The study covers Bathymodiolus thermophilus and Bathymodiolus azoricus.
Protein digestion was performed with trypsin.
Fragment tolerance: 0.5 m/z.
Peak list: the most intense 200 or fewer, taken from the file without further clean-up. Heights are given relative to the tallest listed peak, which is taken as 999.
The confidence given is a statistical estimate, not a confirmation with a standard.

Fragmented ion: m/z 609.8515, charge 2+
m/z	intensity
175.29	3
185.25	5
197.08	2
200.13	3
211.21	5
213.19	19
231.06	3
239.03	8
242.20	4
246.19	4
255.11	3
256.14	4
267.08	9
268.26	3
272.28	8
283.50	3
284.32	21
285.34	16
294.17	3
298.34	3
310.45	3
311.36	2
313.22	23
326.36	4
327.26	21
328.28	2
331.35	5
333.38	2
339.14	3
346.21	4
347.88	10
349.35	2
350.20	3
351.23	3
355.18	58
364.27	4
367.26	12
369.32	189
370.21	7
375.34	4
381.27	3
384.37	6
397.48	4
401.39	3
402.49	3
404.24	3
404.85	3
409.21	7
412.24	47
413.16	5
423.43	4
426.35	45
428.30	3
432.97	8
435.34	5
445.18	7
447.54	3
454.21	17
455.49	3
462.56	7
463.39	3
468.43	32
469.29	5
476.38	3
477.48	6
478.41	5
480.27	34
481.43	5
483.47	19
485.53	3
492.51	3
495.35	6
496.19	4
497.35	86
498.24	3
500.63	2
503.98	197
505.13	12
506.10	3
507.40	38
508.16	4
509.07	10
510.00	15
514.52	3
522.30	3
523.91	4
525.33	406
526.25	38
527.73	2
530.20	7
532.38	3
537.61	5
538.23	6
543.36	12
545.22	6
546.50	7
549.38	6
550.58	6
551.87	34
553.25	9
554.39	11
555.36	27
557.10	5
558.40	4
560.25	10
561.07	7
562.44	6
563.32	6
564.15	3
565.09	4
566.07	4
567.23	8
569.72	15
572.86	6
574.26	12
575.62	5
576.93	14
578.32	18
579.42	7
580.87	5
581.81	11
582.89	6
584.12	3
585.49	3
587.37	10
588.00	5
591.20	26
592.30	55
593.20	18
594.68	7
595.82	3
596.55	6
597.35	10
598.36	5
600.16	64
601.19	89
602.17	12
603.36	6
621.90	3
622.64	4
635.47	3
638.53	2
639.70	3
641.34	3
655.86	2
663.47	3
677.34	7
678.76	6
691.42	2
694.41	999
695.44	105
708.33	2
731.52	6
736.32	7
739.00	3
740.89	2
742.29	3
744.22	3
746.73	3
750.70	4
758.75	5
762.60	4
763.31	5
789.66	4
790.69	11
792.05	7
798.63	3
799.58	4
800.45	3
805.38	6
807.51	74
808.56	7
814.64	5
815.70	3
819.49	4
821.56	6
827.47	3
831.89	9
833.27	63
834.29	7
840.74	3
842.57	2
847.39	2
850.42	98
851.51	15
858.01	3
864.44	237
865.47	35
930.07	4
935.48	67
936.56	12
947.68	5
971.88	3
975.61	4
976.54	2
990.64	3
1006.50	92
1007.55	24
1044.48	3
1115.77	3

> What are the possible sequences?
LVAAGLPNNPPR (confidence 99%)

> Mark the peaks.
694.41 → y6+
525.33 → b6+
864.44 → y8+
503.98 → y10++
369.32 → y3+
695.44 → y6+ M+1
850.42 → b9+
1006.50 → y10+
497.35 → a6+
807.51 → y7+
935.48 → y9+
355.18 → b4+
412.24 → b5+
507.40 → b6-H2O+
526.25 → b6+ M+1
865.47 → y8+ M+1
468.43 → y9++
1007.55 → y10+ M+1
284.32 → b3+
327.26 → a4+
851.51 → b9+ M+1
936.56 → y9+ M+1
370.21 → y3+ M+1
808.56 → y7+ M+1
413.16 → b5+ M+1

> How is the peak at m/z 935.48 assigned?
That peak, m/z 935.48, is y9+: the last 9 residues (AGLPNNPPR), charge 1+.

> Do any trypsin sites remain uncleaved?
Zero.

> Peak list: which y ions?
y3, y6, y7, y8, y9 and y10.

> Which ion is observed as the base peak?
The ion observed at m/z 694.41 is y6+. It represents the last 6 residues (PNNPPR), charge 1+.